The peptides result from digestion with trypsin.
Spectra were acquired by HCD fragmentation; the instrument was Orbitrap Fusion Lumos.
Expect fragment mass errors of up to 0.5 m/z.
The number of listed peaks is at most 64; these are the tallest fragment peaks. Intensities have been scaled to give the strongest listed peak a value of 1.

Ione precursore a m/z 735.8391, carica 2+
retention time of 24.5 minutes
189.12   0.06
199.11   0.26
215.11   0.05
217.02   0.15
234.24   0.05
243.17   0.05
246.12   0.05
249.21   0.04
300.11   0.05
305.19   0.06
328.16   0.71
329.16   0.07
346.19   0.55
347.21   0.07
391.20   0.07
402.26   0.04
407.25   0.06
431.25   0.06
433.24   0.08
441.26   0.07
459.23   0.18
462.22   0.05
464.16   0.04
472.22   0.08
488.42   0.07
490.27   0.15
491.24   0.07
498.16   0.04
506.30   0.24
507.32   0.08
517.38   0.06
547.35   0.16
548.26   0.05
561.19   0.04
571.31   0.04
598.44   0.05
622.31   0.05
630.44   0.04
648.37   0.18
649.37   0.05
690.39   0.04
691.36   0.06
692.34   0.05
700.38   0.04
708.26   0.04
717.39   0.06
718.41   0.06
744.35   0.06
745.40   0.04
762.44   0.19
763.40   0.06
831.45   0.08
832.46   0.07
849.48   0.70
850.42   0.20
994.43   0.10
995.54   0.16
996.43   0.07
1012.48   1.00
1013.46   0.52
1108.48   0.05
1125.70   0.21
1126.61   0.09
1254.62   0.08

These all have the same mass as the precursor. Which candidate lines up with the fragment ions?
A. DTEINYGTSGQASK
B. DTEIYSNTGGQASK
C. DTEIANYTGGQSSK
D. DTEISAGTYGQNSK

Option B: DTEIYSNTGGQASK.

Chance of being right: 99%
Assignments: 234.24 y2; 305.19 y3; 433.24 y4; 490.27 y5; 547.35 y6; 648.37 y7; 762.44 y8; 849.48 y9; 1012.48 y10; 1125.70 y11; 1254.62 y12; 217.02 b2; 346.19 b3; 459.23 b4; 622.31 b5; 472.22 y5-H2O; 630.44 y7-H2O; 744.35 y8-H2O; 831.45 y9-H2O; 994.43 y10-H2O; 995.54 y10-NH3; 1108.48 y11-NH3; 199.11 b2-H2O; 328.16 b3-H2O; 441.26 b4-H2O; 691.36 b6-H2O; 189.12 a2; 431.25 a4; 548.26 y6 M+1; 649.37 y7 M+1; 763.40 y8 M+1; 850.42 y9 M+1; 996.43 y10-NH3 M+1; 1013.46 y10 M+1; 1126.61 y11 M+1